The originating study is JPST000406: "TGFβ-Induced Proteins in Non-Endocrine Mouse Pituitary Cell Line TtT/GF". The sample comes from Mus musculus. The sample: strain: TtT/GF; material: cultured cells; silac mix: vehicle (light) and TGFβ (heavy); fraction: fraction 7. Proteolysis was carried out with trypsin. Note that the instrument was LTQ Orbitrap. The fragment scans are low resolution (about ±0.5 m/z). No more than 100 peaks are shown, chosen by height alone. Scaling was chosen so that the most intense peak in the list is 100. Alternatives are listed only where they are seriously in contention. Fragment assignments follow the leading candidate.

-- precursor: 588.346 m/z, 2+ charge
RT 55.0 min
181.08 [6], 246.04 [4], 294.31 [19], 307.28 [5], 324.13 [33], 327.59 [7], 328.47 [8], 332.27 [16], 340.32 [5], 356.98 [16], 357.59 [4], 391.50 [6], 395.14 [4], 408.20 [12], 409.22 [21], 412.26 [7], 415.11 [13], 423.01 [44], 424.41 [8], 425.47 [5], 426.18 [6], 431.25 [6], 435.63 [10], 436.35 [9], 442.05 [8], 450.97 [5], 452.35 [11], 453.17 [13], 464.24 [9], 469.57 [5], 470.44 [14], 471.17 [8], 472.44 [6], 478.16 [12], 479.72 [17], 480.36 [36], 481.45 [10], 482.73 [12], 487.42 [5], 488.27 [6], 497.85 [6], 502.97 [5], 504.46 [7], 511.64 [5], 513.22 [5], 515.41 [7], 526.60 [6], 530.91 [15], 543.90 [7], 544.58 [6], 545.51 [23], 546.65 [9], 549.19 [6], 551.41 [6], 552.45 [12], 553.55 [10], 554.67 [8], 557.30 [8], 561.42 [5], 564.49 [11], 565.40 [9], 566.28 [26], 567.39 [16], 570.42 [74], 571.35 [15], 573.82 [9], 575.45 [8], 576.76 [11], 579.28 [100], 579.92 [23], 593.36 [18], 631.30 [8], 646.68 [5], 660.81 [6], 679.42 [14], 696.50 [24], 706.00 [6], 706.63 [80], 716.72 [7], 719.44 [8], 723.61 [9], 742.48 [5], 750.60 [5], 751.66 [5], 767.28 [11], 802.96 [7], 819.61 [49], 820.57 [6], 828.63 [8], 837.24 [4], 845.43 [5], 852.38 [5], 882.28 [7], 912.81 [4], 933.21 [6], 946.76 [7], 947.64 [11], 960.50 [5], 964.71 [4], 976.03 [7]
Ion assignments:
181.08 y1 +R(+6)
294.31 y2 +L
409.22 y3 +D
480.36 y4 +A
593.36 y5 +I
706.63 y6 +L
819.61 y7 +I
947.64 y8 +Q
356.98 b4
470.44 b5 +I
696.50 b7 +LI
575.45 y5-H2O
340.32 b4-NH3
452.35 b5-H2O
566.28 b6-NH3
679.42 b7-NH3
579.28 precursor-H2O²⁺
481.45 y4 13C
820.57 y7 13C
Rank 1: NGGQILIADLR(+6)
Estimated probability: 0.99
Molecular formula: C44[13C]6H88N16O16
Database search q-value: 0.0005
Protein: Protein SEC13 homolog (Sec13, Q9D1M0)
Residues: 44-54
Species: Mus musculus
Order taken from the database: N1-G3